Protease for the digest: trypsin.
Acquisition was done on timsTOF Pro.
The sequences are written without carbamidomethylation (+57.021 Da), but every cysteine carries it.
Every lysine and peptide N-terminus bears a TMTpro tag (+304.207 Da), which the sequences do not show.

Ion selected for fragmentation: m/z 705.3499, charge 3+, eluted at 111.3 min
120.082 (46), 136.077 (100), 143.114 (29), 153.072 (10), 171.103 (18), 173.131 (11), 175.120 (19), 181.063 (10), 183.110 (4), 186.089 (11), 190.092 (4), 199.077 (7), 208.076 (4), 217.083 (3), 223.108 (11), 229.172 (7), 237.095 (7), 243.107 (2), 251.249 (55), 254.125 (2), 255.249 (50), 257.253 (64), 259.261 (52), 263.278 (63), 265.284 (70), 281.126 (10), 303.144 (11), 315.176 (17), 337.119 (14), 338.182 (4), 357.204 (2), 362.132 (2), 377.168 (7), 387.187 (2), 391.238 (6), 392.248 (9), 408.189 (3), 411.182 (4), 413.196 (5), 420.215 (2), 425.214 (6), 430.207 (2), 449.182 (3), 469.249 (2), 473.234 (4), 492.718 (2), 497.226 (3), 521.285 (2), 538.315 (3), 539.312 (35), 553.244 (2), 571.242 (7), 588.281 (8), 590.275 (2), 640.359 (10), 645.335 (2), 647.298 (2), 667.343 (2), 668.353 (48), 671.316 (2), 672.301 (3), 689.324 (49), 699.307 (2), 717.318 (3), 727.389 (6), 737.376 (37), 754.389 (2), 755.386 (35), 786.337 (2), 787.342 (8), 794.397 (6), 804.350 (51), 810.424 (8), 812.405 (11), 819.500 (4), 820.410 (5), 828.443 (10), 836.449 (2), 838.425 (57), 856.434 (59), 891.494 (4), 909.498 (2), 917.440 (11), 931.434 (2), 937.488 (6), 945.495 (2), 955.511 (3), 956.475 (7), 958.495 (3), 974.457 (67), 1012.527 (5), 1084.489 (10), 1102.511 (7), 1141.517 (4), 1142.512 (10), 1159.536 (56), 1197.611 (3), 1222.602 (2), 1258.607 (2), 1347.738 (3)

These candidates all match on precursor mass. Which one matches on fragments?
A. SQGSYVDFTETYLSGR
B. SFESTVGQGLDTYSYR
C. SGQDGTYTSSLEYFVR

Best fit: B
Number of matched b and y ions: 2 for A, 19 for B and 2 for C.

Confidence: secure
Identified fragments: y1+ +R (175.120); y2+ +Y (338.182); y3+ +S (425.214); y4+ +Y (588.281); y5+ +T (689.324); y6+ +D (804.350); y7+ +L (917.440); y8+ +G (974.457); y9+ +Q (1102.511); y10+ +G (1159.536); y11+ +V (1258.607); b1+ +S (392.248); b2+ +F (539.312); b3+ +E (668.353); b4+ +S (755.386); b5+ +T (856.434); b6+ +V (955.511); b7+ +G (1012.527); b9+ +QG (1197.611); y3-NH3+ (408.189); y4-NH3+ (571.242); y5-H2O+ (671.316); y5-NH3+ (672.301); y6-H2O+ (786.337); y9-H2O+ (1084.489); y10-H2O+ (1141.517); y10-NH3+ (1142.512); b4-H2O+ (737.376); b5-H2O+ (838.425); b6-H2O+ (937.488); a3+ (640.359); a4+ (727.389); a5+ (828.443); int GQ (186.089); int ES (217.083); int GQG (243.107); int GLDT (387.187); imm(F) (120.082); imm(Y) (136.077)